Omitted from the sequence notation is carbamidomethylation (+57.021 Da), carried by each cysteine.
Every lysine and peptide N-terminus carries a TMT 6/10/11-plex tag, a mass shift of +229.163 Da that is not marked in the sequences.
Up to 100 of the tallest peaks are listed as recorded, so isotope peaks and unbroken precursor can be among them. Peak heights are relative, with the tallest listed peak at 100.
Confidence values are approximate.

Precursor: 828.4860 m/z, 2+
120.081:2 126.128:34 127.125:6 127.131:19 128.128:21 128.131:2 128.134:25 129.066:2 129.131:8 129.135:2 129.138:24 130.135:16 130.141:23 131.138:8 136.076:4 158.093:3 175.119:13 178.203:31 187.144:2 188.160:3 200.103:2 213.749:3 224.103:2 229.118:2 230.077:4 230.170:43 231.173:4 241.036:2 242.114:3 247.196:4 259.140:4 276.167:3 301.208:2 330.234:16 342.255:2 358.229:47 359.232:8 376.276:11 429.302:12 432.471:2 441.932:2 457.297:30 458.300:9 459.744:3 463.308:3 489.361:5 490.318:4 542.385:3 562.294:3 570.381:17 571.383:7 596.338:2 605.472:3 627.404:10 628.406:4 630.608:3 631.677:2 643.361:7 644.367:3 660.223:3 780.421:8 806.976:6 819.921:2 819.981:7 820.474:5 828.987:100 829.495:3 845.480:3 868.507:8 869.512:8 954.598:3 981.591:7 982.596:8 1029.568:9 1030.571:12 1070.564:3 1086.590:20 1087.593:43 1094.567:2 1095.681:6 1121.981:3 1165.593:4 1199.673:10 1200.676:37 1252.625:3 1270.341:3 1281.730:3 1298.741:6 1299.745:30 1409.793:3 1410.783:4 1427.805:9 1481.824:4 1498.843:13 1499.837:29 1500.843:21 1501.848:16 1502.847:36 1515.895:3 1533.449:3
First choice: QVIGPSGLLQGTTR 99%
Mods: only the fixed ones | Formula: C69[13C]4H127N20[15N]O22 | Theoretical neutral mass: 1654.9569 Da | Error: +0.3 ppm | Cleavages seen: 10 of 13 | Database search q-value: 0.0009 | Observed mass: 1654.957 Da
Ions assigned:
* 175.12 = y1
* 276.17 = y2
* 562.29 = y5
* 845.48 = y8
* 1029.57 = y10
* 1086.59 = y11
* 1199.67 = y12
* 1298.74 = y13
* 358.23 = b1
* 457.30 = b2
* 570.38 = b3
* 627.40 = b4
* 868.51 = b7
* 981.59 = b8
* 158.09 = y1-NH3
* 259.14 = y2-NH3
* 330.23 = a1
* 429.30 = a2
* 542.39 = a3
* 224.10 = GPS-H2O internal
* 242.11 = GPS internal
* 596.34 = PSGLLQ internal
* 230.17 = cleaved tag
* 126.13 = tag reporter
* 127.13 = tag reporter
* 127.13 = tag reporter
* 128.13 = tag reporter
* 128.13 = tag reporter
* 128.13 = tag reporter
* 129.13 = tag reporter
* 129.14 = tag reporter
* 129.14 = tag reporter
* 130.14 = tag reporter
* 130.14 = tag reporter
* 131.14 = tag reporter
* 231.17 = cleaved tag 13C
* 359.23 = b1 13C
* 458.30 = b2 13C
* 571.38 = b3 13C
* 628.41 = b4 13C
* 869.51 = b7 13C
* 982.60 = b8 13C

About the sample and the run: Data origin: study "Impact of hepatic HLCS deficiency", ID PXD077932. The sample material stems from Mus musculus. Recorded for this sample: run type: fraction series; material: liver; genotype: Hlcs floxed; time: 24 h fasted; tmt mix: eGFP-injected control and iCre-injected Hlcs liver knockout; fraction: 7. The protein sample was treated with trypsin for digestion. Acquisition: HCD on Orbitrap Fusion Lumos.